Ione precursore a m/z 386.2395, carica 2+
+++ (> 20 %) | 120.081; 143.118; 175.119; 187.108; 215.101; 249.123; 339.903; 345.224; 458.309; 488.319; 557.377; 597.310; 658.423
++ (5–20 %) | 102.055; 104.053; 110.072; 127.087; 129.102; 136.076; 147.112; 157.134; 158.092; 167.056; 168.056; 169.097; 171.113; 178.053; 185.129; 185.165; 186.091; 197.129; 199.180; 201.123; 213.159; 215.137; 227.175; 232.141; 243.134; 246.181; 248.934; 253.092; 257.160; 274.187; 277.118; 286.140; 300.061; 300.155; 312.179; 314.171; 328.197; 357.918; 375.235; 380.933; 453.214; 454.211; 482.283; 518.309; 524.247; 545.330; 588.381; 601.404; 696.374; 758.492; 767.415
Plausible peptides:
  DVVILGR 99%
Explained intensity: 33%; Cleavages seen: 5 of 6; Protein's organism: Homo sapiens
Ions assigned: a2 at 187.108, y5 at 557.377, y1 at 175.119, y4 at 458.309, y3 at 345.224, b2 at 215.101, y1-NH3 at 158.092, b3 at 314.171, y2 at 232.141, y3-NH3 at 328.197

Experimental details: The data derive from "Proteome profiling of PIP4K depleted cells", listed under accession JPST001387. This one is from Homo sapiens. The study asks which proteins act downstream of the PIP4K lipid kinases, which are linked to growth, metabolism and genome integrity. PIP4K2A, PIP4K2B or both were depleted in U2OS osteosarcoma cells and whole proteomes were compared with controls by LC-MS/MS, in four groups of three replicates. Experimental condition: strain: U2OS; material: cells. The enzyme used for digestion was trypsin. Spectra from Q Exactive.